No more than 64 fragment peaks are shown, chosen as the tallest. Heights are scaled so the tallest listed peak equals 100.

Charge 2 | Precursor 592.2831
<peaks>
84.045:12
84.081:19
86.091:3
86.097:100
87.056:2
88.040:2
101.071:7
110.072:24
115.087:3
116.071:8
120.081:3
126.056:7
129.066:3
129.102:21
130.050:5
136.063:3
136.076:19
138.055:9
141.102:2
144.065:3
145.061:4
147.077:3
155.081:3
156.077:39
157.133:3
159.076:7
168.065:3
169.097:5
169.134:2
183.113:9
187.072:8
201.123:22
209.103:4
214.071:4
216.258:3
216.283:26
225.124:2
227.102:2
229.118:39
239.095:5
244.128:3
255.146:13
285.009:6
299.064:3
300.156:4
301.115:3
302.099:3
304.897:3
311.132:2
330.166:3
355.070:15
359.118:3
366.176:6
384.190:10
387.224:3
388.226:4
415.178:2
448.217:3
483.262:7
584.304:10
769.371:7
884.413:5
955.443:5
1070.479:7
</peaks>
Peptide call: IDADGQTVEVH (firm)
Chemical formula: C49H78N14O20
Error: -0.0 ppm
Bonds covered: 9 of 10
Taxon: Hermetia illucens
Fragment assignments: 84.045 (imm. E-H2O), 86.097 (imm. L/I), 88.040 (imm. D), 101.071 (imm. Q), 110.072 (imm. H), 156.077 (y1), 159.076 (int DA-CO), 187.072 (int DA), 201.123 (a2), 229.118 (b2), 255.146 (y2), 300.156 (b3), 301.115 (int DGQ), 302.099 (int DAD), 330.166 (int TVE), 359.118 (int DADG), 366.176 (y3-H2O), 384.190 (y3), 415.178 (b4), 483.262 (y4), 584.304 (y5), 884.413 (y8), 955.443 (y9), 1070.479 (y10)

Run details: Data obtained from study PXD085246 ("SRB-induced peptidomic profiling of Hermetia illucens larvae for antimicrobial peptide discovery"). Organism(s): Hermetia illucens. The study looks for antimicrobial peptides that black soldier fly larvae make when challenged with the sulfate-reducing bacterium Desulfovibrio vulgaris. Fifth-instar larvae injected with D. vulgaris were compared with untreated control larvae by peptidomics, and upregulated peptides were screened as antimicrobial candidates. Sample details: material: whole larvae; time: fifth-instar larvae, 24 h after challenge; treatment: untreated control; extract: 8 M urea lysate, ultrafiltration filtrate (peptides). The peptides were analyzed without enzymatic digestion. MS/MS on Q Exactive HF-X, fragmentation by HCD.